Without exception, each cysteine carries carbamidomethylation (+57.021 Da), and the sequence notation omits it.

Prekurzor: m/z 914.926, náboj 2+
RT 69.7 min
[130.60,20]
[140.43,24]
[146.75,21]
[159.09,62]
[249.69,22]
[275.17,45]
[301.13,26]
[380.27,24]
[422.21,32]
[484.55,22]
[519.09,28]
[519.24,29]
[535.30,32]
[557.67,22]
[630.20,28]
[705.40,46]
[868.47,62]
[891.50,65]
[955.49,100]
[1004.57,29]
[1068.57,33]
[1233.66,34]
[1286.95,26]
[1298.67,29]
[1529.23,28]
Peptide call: WGGCADNLSYGLLM[+15.9949]GAK
Certainty: 99%
Alternative assignments: nothing close
Mods: oxidation on M14 | Molecular formula: C79H121N21O25S2 | Theoretical neutral mass: 1827.8284 Da | Bond coverage: 8 of 16 | Protein match: Protein Wnt-11 (Wnt11, P48615) | Species: Mus musculus | Measured neutral mass: 1827.837 Da | Order not fixed by the main ion series: W1-G3, C4-N7, G11-L12, G15-K17
Peak labels:
* 275.17 = y3
* 422.21 = y4
* 535.30 = y5
* 705.40 = y7
* 868.47 = y8
* 955.49 = y9
* 1068.57 = y10
* 301.13 = b3
* 891.50 = y9-CH4SO
* 1233.66 = y12-CH4SO
* 159.09 = immonium W

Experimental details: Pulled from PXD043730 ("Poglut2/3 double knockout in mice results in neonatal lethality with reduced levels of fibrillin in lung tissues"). In terms of species, the sample is from Mus musculus. Enzymatic digestion was performed using trypsin. Acquired on Q Exactive with HCD.